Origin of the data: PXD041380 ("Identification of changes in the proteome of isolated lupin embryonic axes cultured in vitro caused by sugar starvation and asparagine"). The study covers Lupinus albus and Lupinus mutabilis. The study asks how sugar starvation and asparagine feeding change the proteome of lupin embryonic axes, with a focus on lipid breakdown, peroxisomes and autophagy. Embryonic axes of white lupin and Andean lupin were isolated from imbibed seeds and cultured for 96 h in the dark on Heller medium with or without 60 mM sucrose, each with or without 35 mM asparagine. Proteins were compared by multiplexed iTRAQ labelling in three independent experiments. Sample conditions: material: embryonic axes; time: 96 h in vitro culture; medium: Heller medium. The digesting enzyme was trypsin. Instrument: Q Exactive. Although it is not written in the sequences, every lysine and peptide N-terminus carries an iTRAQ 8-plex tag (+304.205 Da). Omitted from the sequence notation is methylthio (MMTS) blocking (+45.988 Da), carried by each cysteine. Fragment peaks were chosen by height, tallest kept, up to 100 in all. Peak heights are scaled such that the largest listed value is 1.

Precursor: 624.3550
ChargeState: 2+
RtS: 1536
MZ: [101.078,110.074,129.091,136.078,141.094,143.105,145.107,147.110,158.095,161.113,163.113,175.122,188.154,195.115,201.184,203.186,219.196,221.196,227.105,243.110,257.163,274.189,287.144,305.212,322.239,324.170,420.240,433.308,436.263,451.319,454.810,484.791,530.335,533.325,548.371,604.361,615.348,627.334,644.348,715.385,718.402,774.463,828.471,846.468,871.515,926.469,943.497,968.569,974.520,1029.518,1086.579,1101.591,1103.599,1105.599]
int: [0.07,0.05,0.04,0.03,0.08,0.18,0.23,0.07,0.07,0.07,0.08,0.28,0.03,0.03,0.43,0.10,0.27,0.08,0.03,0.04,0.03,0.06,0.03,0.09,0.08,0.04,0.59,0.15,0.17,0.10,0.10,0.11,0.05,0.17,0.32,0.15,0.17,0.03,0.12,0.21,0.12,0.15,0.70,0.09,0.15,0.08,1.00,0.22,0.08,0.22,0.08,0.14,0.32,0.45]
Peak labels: y1 (175.122) | y2 (274.189) | y5 (644.348) | y6 (715.385) | y7 (828.471) | b1 (420.240) | b2 (533.325) | b3 (604.361) | b4 (718.402) | b5 (846.468) | b6 (974.520) | y1-NH3 (158.095) | y2-NH3 (257.163) | precursor-H2O++ (615.348) | cleaved tag (305.212)
Rank 1: DLANQQVR (prob. 99%)
Modifications: only the fixed ones
Monoisotopic mass: 1246.6937 Da
Precursor mass error: +1.4 ppm
Cleavages seen: 7 of 7
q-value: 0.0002